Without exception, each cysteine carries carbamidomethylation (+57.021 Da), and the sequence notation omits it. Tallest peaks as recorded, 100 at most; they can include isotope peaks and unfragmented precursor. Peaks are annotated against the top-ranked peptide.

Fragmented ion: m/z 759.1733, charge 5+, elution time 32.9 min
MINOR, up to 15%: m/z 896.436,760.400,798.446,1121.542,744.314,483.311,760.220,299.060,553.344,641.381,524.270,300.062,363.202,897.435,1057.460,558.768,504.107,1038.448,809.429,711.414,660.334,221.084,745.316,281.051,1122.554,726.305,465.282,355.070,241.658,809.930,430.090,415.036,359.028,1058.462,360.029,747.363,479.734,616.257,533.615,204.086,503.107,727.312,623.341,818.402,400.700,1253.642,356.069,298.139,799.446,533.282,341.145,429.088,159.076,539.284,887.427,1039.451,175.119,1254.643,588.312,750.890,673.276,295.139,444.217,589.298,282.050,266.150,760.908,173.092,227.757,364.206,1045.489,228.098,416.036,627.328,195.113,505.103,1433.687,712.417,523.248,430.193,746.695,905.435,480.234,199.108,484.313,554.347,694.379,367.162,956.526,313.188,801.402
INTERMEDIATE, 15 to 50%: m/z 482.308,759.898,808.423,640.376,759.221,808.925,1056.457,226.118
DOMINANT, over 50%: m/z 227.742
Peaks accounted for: y1 = 175.119, y4 = 482.308, y4++ = 241.658, y5 = 553.344, y6 = 640.376, y7 = 711.414, y8 = 798.446, y13 = 1253.642, y13++ = 627.328, y17++ = 808.423, b5 = 430.193, b7 = 616.257, b8 = 673.276, b9 = 744.314, b12 = 1056.457, y4-NH3 = 465.282, y16-H2O++ = 750.890, b4-H2O = 341.145, b9-H2O = 726.305, b12-H2O = 1038.448, a2 = 173.092, internal-GAP = 226.118, internal-PPA = 266.150, internal-APE = 298.139, internal-PPPA = 363.202, internal-PPTVE = 524.270, internal-PQPPPA = 588.312, internal-PPPAPE = 589.298, internal-PPTVEV = 623.341, internal-PPPA M+1 = 364.206, y4 M+1 = 483.311, y4 M+2 = 484.313, y5 M+1 = 554.347, y6 M+1 = 641.381, y7 M+1 = 712.417, b9-H2O M+1 = 727.312, b9 M+1 = 745.316, y8 M+1 = 799.446, y17++ M+1 = 808.925, y17++ M+2 = 809.429, y17++ M+3 = 809.930, b12-H2O M+1 = 1039.451, b12 M+1 = 1057.460, b12 M+2 = 1058.462, y13 M+1 = 1254.643
Putative peptide: AETGAGEGAPSQPPTVEVASDPQPPPAPEASASASAPPLR (0.90)
Mods: none; Error: +0.4 ppm; Cleavages seen: 13 of 39; Precursor neutral mass: 3790.830 Da

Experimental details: The protease here was trypsin. Fragmentation was carried out by HCD.